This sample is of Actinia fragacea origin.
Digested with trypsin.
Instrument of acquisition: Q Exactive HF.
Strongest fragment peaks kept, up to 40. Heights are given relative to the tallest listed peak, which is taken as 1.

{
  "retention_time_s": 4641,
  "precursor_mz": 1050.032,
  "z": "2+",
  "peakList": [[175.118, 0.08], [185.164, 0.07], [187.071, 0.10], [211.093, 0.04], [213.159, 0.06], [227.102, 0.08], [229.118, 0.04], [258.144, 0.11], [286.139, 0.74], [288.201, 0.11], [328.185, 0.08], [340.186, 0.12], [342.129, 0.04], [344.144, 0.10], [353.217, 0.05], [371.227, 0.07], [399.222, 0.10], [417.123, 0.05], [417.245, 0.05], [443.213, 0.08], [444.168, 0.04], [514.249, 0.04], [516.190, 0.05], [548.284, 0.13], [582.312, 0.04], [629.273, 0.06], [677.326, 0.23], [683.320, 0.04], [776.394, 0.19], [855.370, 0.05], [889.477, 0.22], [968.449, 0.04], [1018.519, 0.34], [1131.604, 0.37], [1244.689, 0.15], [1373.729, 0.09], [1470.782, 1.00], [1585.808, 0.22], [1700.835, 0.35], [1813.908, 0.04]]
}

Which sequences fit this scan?
ADVIDDPELLELVEMELR
Assignment confidence: secure, 99%

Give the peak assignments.
mz,ion
175.118,y1
185.164,int. VI-CO
187.071,b2
213.159,int. VI
227.102,int. PE
229.118,int. ID
258.144,a3
286.139,b3
288.201,y2
328.185,int. DVI
340.186,int. PEL
342.129,int. DPE
344.144,int. IDD
371.227,a4
399.222,b4
417.245,y3
443.213,int. DVID
514.249,b5
548.284,y4
582.312,int. PELLE
629.273,b6
677.326,y5
776.394,y6
855.370,b8
889.477,y7
968.449,b9
1018.519,y8
1131.604,y9
1244.689,y10
1373.729,y11
1470.782,y12
1585.808,y13
1700.835,y14
1813.908,y15

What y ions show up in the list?
y1, y2, y3, y4, y5, y6, y7, y8, y9, y10, y11, y12, y13, y14 and y15.

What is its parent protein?
Elongation factor Tu (LOC116308379, A0A6P8JA76, Actinia tenebrosa), residues 193 to 210.

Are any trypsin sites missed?
Missed sites: 0.